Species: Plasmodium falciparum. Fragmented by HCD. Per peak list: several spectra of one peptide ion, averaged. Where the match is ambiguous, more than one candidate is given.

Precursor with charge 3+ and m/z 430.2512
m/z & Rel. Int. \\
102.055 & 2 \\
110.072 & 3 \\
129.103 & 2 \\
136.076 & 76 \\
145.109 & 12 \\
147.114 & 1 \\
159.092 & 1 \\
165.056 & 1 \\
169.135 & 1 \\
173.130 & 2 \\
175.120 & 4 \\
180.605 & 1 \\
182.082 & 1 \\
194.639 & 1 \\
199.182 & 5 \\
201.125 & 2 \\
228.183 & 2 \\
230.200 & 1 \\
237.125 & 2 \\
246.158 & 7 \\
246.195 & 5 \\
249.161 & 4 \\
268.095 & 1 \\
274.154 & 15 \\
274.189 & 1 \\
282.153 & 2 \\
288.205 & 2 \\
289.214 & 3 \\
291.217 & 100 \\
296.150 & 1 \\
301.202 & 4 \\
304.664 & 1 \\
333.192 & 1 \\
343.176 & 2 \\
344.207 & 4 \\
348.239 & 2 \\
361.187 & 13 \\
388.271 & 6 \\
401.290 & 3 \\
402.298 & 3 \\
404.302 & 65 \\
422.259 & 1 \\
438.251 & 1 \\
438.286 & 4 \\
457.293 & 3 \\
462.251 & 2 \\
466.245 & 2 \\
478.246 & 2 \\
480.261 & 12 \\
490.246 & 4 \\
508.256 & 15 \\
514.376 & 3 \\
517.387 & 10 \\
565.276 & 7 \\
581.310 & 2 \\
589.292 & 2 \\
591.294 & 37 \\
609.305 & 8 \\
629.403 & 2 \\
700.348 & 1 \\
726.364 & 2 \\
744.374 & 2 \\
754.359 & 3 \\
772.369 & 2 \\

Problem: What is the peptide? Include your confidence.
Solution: (itraq4)-ESFTYIIK(itraq4) (0.99)

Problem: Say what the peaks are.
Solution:
| m/z | ion |
|---|---|
| 102.06 | imm(E) |
| 136.08 | imm(Y) |
| 145.11 | cleaved tag |
| 246.16 | a1 |
| 274.15 | b1 |
| 274.19 | y1-NH3 |
| 291.22 | y1 |
| 333.19 | a2 |
| 343.18 | b2-H2O |
| 361.19 | b2 |
| 404.30 | y2 |
| 480.26 | a3 |
| 490.25 | b3-H2O |
| 508.26 | b3 |
| 517.39 | y3 |
| 581.31 | a4 |
| 591.29 | b4-H2O |
| 609.31 | b4 |
| 744.37 | a5 |
| 754.36 | b5-H2O |
| 772.37 | b5 |

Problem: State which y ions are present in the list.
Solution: y1, y2 and y3.

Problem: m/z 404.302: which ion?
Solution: For m/z 404.302, the assignment is y2: the last 2 residues (IK), charge 1+.

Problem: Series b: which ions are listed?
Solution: b1, b2, b3, b4 and b5.